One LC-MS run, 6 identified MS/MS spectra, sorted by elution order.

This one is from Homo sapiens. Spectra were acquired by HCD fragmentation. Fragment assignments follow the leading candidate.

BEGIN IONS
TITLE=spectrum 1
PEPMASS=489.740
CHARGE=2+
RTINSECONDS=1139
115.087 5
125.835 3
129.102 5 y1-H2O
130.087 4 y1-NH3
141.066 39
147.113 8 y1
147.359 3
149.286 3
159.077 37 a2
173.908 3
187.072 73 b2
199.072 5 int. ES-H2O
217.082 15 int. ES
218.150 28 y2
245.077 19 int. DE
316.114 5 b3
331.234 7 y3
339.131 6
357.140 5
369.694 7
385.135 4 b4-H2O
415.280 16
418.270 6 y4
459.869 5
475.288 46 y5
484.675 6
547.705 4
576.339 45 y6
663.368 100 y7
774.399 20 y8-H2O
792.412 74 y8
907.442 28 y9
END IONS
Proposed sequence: ADESTGSIAK (99%)
Modifications: none
Elemental formula: C39H67N11O18
Theoretical neutral mass: 977.4666 Da

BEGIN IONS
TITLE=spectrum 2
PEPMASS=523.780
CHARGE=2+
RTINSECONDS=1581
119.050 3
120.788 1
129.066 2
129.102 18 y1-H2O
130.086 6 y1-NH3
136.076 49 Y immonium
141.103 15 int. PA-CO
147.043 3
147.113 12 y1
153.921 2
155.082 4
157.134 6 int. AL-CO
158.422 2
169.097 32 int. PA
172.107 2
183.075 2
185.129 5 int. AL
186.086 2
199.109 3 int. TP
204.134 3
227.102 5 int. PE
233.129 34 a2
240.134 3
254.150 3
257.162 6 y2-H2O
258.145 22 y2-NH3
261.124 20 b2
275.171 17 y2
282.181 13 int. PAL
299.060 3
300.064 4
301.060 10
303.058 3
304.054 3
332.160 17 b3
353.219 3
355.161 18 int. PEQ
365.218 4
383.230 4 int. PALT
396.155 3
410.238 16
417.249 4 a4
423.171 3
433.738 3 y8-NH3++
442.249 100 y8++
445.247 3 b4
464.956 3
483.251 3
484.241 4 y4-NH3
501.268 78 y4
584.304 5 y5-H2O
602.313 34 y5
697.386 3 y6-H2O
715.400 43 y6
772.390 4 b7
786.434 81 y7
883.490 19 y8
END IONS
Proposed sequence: YPALTPEQK (99%)
Modifications: none
Elemental formula: C48H75N11O15
Theoretical neutral mass: 1045.5444 Da

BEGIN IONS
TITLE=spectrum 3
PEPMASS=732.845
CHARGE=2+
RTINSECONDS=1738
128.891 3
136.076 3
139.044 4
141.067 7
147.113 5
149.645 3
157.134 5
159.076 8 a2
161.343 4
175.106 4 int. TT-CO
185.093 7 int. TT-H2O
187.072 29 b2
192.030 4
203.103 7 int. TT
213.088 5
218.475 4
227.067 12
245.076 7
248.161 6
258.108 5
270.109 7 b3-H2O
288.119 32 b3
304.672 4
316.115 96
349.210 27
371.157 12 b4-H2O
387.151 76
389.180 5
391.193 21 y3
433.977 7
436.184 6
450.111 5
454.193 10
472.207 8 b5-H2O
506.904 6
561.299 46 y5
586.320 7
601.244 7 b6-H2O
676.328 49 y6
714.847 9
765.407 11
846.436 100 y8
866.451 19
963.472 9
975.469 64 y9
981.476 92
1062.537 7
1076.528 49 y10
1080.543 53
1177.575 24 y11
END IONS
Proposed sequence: GETTTQ(deam)GLDGLSER (99%)
Modifications: deamidation on Q6
Elemental formula: C58H97N17O27
Theoretical neutral mass: 1463.6740 Da

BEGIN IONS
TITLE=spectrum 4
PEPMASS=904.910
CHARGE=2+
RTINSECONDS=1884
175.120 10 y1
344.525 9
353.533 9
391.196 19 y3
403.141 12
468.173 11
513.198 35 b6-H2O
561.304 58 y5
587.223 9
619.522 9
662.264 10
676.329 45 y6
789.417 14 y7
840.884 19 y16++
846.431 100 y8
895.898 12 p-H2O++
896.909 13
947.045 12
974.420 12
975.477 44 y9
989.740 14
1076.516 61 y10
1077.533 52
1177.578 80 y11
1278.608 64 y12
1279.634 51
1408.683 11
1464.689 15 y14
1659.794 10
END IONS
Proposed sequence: AGTDGETTTQ(deam)GLDGLSER (99%)
Modifications: deamidation on Q10
Elemental formula: C71H117N21O34
Theoretical neutral mass: 1807.8072 Da

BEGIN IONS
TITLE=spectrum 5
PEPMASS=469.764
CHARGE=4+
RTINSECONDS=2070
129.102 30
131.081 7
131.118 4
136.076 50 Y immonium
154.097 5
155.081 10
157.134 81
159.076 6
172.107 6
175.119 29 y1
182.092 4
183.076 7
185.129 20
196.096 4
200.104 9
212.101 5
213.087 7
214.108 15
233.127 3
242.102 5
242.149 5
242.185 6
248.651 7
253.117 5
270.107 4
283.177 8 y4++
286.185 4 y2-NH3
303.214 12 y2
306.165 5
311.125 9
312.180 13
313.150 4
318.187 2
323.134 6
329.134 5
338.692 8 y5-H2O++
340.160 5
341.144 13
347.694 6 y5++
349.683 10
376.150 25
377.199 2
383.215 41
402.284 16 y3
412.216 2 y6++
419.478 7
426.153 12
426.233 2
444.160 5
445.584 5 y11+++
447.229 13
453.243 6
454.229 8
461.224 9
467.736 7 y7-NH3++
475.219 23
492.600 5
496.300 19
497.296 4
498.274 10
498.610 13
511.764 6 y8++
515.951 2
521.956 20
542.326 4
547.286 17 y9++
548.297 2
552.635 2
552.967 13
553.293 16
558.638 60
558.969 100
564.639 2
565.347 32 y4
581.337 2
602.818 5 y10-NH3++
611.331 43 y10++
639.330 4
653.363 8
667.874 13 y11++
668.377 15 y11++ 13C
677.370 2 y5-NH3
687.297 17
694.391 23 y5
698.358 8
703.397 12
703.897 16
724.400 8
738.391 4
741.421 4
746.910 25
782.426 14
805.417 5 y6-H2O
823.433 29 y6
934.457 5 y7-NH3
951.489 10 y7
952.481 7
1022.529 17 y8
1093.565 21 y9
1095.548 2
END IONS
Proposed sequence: (ac)-KKENLKAAQEEYVKR (90%) or KK(ac)ENLKAAQEEYVKR (5%)
Modifications: acetylation on the N-terminus
Elemental formula: C82H138N24O26
Theoretical neutral mass: 1875.0214 Da

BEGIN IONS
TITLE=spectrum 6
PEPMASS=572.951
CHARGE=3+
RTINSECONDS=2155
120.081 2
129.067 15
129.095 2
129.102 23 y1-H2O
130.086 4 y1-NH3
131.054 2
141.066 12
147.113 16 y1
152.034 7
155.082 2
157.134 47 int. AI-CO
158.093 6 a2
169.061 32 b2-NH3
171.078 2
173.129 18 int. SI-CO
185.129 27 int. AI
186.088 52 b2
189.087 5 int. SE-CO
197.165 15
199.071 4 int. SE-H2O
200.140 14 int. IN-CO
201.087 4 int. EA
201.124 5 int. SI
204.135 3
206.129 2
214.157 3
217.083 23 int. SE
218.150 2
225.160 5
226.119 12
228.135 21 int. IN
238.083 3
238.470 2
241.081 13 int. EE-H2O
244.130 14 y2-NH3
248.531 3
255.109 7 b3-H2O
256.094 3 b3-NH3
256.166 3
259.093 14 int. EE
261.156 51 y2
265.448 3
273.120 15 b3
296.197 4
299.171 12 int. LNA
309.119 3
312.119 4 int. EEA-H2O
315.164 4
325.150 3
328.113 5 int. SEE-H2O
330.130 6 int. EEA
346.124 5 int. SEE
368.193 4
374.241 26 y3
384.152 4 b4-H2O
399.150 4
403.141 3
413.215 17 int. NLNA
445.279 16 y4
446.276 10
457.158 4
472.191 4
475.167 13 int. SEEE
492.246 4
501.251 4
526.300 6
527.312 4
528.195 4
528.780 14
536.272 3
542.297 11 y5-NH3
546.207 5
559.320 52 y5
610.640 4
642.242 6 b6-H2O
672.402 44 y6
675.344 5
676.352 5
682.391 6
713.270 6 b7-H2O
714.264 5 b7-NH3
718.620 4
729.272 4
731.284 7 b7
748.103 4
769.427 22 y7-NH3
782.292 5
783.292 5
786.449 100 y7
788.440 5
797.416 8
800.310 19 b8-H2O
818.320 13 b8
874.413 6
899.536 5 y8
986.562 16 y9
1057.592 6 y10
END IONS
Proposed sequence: GQSEEEASINLNAINK (99%)
Modifications: none
Elemental formula: C70H117N21O29
Theoretical neutral mass: 1715.8326 Da